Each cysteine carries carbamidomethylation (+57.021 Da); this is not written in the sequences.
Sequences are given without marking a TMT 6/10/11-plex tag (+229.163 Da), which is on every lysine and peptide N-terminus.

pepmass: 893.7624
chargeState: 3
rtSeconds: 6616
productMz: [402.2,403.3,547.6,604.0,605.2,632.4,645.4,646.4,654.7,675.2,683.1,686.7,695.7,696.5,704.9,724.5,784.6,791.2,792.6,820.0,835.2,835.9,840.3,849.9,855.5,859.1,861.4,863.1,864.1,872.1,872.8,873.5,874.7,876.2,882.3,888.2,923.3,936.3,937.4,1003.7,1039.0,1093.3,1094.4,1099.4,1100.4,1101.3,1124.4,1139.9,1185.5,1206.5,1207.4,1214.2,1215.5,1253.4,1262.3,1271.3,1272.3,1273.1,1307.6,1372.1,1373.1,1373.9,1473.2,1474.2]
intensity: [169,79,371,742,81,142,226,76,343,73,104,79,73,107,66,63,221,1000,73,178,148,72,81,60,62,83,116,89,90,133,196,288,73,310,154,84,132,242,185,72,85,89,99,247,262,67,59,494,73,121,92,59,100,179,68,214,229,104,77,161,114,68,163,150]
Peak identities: y4 402.2 | b7^2+ 547.6 | y6 604.0 | y6 isotope 605.2 | b9^2+ 654.7 | y7 675.2 | y13^2+ 686.7 | b10^2+ 704.9 | b12^2+ 791.2 | y8 835.2 | b13^2+ 872.8 | y9 936.3 | y9 isotope 937.4 | y18^2+ 1003.7 | b7 1093.3 | y10 1099.4 | b18^2+ 1139.9 | b8 1206.5 | b8 isotope 1207.4 | y11 1214.2 | b21^2+ or y12-H2O 1253.4 | y12 1271.3 | b9 1307.6 | y14 1473.2 | y14 isotope 1474.2
Top hit: RGETCFLLTTGDYTCASDGGIR (very strong, 99%)
Modified residues: only the fixed ones; Chemical formula: C109[13C]4H180N31[15N]O39S2; Theoretical neutral mass: 2678.2631 Da; Error: +0.8 ppm; Matched intensity: 55%; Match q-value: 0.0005; Order not fixed by the main ion series: R1-T4, C5-L7, S17-D18, G19-R22

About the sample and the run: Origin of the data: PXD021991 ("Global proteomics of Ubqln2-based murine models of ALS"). The study covers Homo sapiens and Mus musculus. The sample: material: hippocampus; tmt channels: Ubqln2 knockout and wild type littermates mixed; method: TMT10-plex SPS-MS3, Orbitrap Fusion; fraction: 4. Proteins were digested with trypsin. For these spectra the fragmentation method was CID. The fragment scans are low resolution (about ±0.5 m/z).